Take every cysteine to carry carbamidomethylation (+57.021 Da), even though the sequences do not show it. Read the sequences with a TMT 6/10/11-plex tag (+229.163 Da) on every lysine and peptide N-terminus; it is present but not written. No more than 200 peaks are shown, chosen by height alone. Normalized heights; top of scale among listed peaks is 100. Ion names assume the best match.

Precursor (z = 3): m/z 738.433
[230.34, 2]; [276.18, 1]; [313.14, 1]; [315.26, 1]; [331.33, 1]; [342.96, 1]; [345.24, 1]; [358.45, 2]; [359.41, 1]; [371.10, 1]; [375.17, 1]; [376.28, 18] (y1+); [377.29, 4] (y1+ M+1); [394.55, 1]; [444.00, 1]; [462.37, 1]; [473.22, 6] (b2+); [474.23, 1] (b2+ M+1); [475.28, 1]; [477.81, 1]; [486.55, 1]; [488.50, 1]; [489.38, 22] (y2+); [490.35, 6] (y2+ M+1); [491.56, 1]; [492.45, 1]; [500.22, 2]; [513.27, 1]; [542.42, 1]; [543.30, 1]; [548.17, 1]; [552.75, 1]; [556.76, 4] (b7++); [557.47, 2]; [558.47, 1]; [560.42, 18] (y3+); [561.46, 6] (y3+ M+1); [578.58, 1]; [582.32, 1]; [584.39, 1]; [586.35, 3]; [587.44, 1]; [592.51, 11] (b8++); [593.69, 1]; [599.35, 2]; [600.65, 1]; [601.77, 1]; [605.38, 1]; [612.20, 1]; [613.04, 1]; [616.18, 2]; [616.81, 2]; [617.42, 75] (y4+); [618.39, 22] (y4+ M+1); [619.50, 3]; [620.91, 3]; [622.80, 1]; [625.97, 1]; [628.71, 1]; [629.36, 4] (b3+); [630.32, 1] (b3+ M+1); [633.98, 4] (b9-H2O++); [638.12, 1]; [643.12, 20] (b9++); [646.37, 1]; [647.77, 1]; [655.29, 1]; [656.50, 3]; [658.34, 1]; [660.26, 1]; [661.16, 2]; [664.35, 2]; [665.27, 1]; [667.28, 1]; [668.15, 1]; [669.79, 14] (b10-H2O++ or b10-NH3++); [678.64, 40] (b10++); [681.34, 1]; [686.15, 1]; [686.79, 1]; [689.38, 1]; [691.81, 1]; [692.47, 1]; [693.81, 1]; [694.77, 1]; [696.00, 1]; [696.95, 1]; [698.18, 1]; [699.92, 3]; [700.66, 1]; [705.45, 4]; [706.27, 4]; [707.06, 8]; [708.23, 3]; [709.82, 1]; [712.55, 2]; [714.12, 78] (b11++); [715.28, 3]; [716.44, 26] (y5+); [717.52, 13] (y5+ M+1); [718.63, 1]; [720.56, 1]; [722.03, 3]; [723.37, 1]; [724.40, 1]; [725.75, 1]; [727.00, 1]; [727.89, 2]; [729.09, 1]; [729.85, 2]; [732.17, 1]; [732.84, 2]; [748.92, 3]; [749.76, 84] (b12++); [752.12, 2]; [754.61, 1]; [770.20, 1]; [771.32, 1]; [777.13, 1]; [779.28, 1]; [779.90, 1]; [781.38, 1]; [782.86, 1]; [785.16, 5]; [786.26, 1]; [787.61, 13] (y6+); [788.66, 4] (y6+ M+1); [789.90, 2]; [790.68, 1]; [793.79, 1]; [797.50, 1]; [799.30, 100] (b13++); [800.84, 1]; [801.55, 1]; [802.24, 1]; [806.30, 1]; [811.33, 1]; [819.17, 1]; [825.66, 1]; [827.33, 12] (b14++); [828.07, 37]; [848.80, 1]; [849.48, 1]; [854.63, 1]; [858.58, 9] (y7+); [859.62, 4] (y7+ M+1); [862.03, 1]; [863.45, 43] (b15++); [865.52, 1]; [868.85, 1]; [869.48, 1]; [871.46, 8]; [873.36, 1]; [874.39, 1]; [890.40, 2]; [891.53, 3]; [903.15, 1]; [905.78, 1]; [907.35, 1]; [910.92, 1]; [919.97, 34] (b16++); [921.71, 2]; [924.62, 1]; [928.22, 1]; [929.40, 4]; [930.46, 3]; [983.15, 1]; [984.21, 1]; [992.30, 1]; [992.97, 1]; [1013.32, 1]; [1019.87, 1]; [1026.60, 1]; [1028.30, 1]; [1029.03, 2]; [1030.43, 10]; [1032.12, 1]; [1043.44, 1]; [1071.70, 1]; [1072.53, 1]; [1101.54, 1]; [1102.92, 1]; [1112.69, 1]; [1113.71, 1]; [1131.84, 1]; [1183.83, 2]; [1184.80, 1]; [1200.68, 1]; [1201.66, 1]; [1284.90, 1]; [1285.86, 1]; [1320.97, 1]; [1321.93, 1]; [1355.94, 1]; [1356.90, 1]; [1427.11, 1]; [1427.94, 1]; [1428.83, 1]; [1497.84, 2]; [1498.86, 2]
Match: QDRPCILATAAAVGALK - secure, 99%
PTMs: only the fixed ones
Molecular formula: C91[13C]8H171N25[15N]2O27S
Share of listed intensity explained: 73%
Cleavages seen: 12 of 16
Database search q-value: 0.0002
Source protein: Xanthine dehydrogenase (PAPYR_7178, A0ABQ8UI25)
Taxon: Paratrimastix pyriformis
Observed mass: 2212.277 Da
Order taken from the database: Q1-D2, P4-L7

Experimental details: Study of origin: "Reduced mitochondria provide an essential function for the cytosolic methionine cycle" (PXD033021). The sample was sourced from Paratrimastix pyriformis. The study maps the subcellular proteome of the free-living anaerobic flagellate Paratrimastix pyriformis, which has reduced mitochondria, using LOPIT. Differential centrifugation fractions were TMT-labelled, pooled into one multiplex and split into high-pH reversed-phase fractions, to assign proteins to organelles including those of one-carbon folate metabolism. Sample conditions: material: cells; tmt channels: differential centrifugation subcellular fractions (LOPIT). Proteins were cut into peptides with trypsin. Precursors were fragmented using CID; instrument: Orbitrap Fusion. Fragment masses are of low resolution, good to about 0.5 m/z.